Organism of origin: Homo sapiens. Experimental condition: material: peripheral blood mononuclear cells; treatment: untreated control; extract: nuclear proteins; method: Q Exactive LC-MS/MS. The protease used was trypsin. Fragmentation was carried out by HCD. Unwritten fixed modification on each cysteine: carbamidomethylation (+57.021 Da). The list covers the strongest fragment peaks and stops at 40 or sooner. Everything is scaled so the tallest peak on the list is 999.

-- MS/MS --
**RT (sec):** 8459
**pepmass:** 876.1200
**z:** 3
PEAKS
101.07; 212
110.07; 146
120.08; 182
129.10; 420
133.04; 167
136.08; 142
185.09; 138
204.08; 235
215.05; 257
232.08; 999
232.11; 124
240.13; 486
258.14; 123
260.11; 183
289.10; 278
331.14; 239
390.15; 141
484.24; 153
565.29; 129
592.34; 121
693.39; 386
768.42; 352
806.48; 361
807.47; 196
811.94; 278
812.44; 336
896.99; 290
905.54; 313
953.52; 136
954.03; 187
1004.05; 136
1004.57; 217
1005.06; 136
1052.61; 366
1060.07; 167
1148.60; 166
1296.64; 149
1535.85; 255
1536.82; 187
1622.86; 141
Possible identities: {"ACVCQTLGISPEEKFVITTTSRK as its M+1 isotope": 0.85, "other": 0.15}
Mods: only the fixed ones; Formula: C112H189N31O37S2; Matched intensity: 80%; Backbone bonds with an ion: 12 of 22; Protein: Structural maintenance of chromosomes flexible hinge domain-containing protein 1 (SMCHD1, A6NHR9); Residues: 58-80; Organism: Homo sapiens; Measured neutral mass: 2625.338 Da (M+1 peak)
Labelled peaks: 592.34 is y5, 693.39 is y6, 806.48 is y7, 905.54 is y8, 1052.61 is y9, 1535.85 is y13, 768.42 is y13 2+, 1622.86 is y14, 811.94 is y14 2+, 896.99 is y16 2+, 953.52 is y17 2+, 1004.05 is y18 2+, 232.08 is b2, 331.14 is b3, 129.10 is y1-H2O, 204.08 is a2, 185.09 is int. SP, 232.11 is int. CV-CO, 240.13 is int. EK-H2O, 258.14 is int. EK, 260.11 is int. CV, 289.10 is int. CQ, 390.15 is int. CQT, 484.24 is int. PEEK, 101.07 is imm. Q, 120.08 is imm. F, 133.04 is imm. C(cam), 812.44 is y14 2+ iso1, 954.03 is y17 2+ iso1